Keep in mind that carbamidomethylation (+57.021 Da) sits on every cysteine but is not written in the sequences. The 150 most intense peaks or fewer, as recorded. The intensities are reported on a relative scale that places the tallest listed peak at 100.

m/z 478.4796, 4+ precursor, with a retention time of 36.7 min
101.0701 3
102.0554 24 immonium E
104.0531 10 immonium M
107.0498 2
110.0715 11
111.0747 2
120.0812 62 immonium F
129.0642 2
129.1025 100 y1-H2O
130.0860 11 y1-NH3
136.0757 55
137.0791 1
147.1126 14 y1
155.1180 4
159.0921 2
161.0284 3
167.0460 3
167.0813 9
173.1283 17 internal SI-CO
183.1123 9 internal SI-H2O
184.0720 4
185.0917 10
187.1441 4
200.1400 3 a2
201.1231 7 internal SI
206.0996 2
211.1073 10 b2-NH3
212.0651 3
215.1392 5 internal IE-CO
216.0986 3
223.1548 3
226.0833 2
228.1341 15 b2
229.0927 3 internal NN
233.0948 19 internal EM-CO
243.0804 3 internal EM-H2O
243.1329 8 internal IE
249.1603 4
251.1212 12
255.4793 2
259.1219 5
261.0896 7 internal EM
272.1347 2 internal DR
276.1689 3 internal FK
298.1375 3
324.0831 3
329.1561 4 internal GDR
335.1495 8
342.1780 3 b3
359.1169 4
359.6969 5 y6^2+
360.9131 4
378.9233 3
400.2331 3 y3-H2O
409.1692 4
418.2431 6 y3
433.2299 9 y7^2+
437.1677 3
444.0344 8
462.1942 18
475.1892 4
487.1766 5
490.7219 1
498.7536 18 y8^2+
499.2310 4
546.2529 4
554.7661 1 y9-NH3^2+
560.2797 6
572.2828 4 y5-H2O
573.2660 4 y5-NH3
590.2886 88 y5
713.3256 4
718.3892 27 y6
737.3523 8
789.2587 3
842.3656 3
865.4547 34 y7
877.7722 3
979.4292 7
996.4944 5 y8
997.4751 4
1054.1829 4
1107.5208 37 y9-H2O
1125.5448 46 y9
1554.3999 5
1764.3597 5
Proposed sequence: LNNEDSIEMFKGDRDK
Posterior probability: 99%
Also possible: n/a
Modified residues: none; Chemical formula: C79H127N23O30S; Calculated mass: 1909.8840 Da; Backbone bonds with an ion: 9 of 15; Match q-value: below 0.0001; Protein: Uncharacterized protein (FUT82_04225, A0A0B7GWT7); Precursor neutral mass: 1909.889 Da

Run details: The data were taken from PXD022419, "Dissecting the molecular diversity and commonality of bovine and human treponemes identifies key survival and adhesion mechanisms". Conditions of this sample: material: cell pellet. The digestion used trypsin. Analysis was carried out on Q Exactive.